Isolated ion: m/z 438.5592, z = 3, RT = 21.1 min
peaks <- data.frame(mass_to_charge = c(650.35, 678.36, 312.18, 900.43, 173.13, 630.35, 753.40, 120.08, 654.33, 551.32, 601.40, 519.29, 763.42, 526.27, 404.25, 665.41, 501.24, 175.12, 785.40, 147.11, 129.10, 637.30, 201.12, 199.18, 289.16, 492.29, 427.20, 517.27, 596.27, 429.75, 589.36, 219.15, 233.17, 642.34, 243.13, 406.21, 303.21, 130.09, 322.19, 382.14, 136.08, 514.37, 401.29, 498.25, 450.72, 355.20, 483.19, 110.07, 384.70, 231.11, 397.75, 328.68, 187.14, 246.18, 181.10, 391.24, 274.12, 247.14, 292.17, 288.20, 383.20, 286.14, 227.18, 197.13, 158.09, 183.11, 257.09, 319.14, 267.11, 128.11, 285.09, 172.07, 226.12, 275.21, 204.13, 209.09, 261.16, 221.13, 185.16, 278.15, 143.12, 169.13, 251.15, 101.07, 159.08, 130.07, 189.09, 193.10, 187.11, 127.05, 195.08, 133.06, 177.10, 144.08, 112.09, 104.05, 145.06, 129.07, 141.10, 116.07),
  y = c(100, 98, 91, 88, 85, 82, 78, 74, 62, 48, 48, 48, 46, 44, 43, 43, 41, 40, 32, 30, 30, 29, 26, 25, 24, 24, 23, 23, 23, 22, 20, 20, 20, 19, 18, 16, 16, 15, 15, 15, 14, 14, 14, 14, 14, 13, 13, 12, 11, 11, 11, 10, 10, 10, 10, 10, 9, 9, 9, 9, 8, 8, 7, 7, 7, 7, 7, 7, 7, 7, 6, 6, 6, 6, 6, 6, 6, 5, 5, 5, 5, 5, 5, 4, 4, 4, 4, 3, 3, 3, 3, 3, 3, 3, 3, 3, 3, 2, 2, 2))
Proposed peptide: NGFLEVQVDHR
Probability correct: 99%
PTMs: none
Formula: C57H88N18O18
Precursor mass error: +2.6 ppm
Matched intensity: 23%
Bonds covered: 8 of 10
Observed mass: 1312.656 Da
Order not shown by the fragments: N1-G2, L4-E5
Annotation: 101.07 imm Q, 110.07 imm H, 112.09 imm R-NH3, 120.08 imm F, 144.08 a2, 158.09 y1-NH3, 172.07 b2, 175.12 y1, 312.18 y2, 319.14 b3, 427.20 y3, 526.27 y4, 637.30 y5-NH3, 654.33 y5, 753.40 y6
Looks chimeric with: SILTDEHLC[Carbamidomethyl]VK, 3+, precursor 438.90. Ions: 147.11 y1, 201.12 b2, 246.18 y2, 406.21 y3, 519.29 y4, 785.40 y6, 900.43 y7

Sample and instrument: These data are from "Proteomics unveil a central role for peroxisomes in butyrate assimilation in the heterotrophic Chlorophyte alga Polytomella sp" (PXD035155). The sample was sourced from Polytomella sp. SAG 198.80. Digest: trypsin. The instrument used was Q Exactive HF.